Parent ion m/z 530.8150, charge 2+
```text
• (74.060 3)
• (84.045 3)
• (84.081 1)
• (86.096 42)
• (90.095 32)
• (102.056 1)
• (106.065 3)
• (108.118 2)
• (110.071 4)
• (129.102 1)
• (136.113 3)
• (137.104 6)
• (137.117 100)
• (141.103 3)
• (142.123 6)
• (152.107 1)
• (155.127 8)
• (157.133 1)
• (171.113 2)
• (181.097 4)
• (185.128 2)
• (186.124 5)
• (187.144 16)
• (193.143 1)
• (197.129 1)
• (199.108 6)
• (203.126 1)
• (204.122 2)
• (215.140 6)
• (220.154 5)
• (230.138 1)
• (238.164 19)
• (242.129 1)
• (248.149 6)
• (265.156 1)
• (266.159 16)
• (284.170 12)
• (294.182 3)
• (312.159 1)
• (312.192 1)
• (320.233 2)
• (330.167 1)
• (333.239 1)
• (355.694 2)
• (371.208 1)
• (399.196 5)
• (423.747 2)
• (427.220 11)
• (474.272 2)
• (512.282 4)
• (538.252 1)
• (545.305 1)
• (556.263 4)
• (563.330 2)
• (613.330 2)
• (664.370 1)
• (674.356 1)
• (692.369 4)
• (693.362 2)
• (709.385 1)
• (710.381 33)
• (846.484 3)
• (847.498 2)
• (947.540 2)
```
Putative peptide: ITK[Label:13C(6)15N(2)]PTIDEK[Label:13C(6)15N(2)]
How sure: near certain
Modified residues: a heavy SILAC label on K3 and a heavy SILAC label on K9
Molecular formula: C34[13C]12H81N7[15N]4O16
Calculated mass: 1059.6147 Da
Precursor mass error: +0.7 ppm
Bond coverage: 8 of 8
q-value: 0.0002
From protein: Eukaryotic translation initiation factor 4 gamma 3 (EIF4G3, O43432)
Protein positions: 1055-1063
Protein's organism: Homo sapiens
Precursor neutral mass: 1059.615 Da
Ion assignments: 155.127 -> y1, 284.170 -> y2, 399.196 -> y3, 512.282 -> y4, 613.330 -> y5, 710.381 -> y6, 355.694 -> y6^2, 846.484 -> y7, 423.747 -> y7^2, 947.540 -> y8, 474.272 -> y8^2, 215.140 -> b2, 137.117 -> y1-18, 266.159 -> y2-18, 692.369 -> y6-18, 693.362 -> y6-17, 197.129 -> b2-18, 333.239 -> b3-18, 187.144 -> a2, 294.182 -> int. PTI-18, 312.192 -> int. PTI, 330.167 -> int. TID, 427.220 -> int. PTID, 556.263 -> int. PTIDE, 74.060 -> T immonium, 84.045 -> E-18 immonium, 86.096 -> L/I immonium, 102.056 -> E immonium

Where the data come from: The specimen is from Homo sapiens. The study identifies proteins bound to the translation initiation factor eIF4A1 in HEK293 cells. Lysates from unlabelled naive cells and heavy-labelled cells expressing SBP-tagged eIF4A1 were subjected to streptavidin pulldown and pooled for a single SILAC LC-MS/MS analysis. Experimental condition: strain: HEK293; material: cells; extract: streptavidin pulldown; silac mix: light naive cells vs heavy SBP-tagged eIF4A1-expressing cells. Proteins were digested with trypsin. Instrument for these spectra: Q Exactive.